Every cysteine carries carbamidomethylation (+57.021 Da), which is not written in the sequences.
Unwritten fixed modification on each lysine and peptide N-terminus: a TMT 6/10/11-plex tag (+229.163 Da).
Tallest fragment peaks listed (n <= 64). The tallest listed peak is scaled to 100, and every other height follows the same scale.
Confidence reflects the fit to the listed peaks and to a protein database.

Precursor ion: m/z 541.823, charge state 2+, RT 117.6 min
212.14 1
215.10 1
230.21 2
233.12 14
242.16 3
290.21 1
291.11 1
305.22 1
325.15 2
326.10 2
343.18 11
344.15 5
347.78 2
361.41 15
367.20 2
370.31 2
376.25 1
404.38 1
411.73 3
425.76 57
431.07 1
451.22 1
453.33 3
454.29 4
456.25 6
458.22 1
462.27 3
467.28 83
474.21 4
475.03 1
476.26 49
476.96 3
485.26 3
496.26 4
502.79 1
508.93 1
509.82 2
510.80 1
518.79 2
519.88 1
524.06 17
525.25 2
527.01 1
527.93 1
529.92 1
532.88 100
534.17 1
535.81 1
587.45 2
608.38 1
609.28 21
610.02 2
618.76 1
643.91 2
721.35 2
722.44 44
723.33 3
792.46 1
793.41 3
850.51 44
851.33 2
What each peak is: [(233.12, "y2"), (343.18, "y3-H2O"), (425.76, "b5^2"), (456.25, "y4-H2O"), (474.21, "y4"), (475.03, "y4 M+1"), (476.26, "b6^2"), (496.26, "b2"), (532.88, "p-H2O^2"), (609.28, "b3"), (722.44, "b4"), (723.33, "b4 M+1"), (850.51, "b5"), (851.33, "b5 M+1")]
Top candidate: HEIIQTL
Est. probability: 0.99
PTMs: only the fixed ones; Elemental formula: C46[13C]4H84N11[15N]O14; Calculated mass: 1081.6334 Da; Intensity explained: 65%; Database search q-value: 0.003; Neutral mass: 1081.631 Da; Order not shown by the fragments: H1-E2

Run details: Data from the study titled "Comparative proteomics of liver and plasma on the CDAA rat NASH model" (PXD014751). Sample origin: Rattus norvegicus. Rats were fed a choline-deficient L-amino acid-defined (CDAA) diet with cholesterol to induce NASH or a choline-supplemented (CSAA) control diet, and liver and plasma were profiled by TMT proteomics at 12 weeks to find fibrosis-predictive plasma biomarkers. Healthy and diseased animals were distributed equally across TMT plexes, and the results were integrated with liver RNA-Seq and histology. Proteins were cut into peptides with trypsin. Note that the data were acquired on Orbitrap Fusion Lumos with CID fragmentation. The fragment scans are low resolution (about ±0.5 m/z).